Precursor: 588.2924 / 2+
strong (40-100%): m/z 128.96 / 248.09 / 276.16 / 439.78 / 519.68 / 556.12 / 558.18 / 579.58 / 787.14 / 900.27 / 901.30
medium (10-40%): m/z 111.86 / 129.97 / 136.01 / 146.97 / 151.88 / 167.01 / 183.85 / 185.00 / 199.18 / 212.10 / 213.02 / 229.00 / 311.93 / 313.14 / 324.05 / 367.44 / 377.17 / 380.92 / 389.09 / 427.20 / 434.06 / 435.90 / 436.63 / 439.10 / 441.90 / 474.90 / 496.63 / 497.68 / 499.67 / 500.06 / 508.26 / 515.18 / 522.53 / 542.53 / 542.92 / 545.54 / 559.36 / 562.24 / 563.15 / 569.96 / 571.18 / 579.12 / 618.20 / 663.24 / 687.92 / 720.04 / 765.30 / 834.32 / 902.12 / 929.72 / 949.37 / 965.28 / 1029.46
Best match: M(ox)KINDFYTK
P(correct): 0.99
Competing matches: none close
Mods: oxidation on M1; Elemental formula: C53H82N12O16S; Precursor mass error: +0.9 ppm; Bonds covered: 5 of 8; Stretches of unproven order: M1-K2, N4-D5, Y7-T8
Peak identities:
y1-18	128.96
Y immonium	136.01
y1	146.97
y2 or a2	248.09
b2	276.16
b3	389.09
y4	558.18
y4+i	559.36
precursor-18(2+)	579.58
b5	618.20
b6	765.30
y6	787.14
y7	900.27
y7+i	901.30
b8	1029.46

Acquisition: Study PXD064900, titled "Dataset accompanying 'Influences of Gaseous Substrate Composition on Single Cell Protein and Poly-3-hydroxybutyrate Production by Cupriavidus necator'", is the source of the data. The biological source of the sample is Cupriavidus necator H16. Experimental condition: strain: H16 (ATCC 17699); material: cell pellet; medium: defined minimal medium DSM 55 modified. Protease used: trypsin. MS/MS acquired on Orbitrap Fusion Lumos. Fragment tolerance: 0.5 m/z.